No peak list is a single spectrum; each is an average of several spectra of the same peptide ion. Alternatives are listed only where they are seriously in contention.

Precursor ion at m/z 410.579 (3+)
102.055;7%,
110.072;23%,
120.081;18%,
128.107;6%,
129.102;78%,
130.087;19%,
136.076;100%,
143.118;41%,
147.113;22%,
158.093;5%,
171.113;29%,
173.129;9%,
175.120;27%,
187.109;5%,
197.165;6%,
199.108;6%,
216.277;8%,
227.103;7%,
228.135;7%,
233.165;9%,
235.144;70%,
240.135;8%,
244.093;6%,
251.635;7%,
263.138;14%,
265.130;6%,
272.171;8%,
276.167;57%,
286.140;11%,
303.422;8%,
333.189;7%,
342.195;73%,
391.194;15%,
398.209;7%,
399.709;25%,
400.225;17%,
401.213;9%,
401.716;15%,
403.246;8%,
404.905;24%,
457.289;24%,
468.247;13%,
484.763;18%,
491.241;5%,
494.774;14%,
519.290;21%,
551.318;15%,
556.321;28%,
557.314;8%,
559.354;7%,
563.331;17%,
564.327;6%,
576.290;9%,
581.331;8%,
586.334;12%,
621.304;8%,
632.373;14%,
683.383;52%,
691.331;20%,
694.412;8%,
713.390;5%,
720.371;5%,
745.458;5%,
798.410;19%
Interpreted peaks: 175.120 [y1 +R], 276.167 [y2 +T], 391.194 [y3 +D], 519.290 [y4 +K], 632.373 [y5 +I], 745.458 [y6 +L], 494.774 [y8 2+ +NE], 551.318 [y9 2+ +I], 158.093 [y1-NH3], 251.635 [y4-NH3 2+], 468.247 [b4-NH3], 581.331 [b5-NH3], 694.412 [b6-NH3], 404.905 [parent-NH3 3+], 102.055 [imm(E)]
Hits:
#1 KINELIKDTR (almost certain)
Modifications: none; Theoretical neutral mass: 1228.7139 Da; Intensity explained: 20%; Backbone bonds with an ion: 8 of 9; Species: Escherichia coli; Order taken from the database: N3-E4

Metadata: The sample is from Escherichia coli. Fragmentation method: HCD.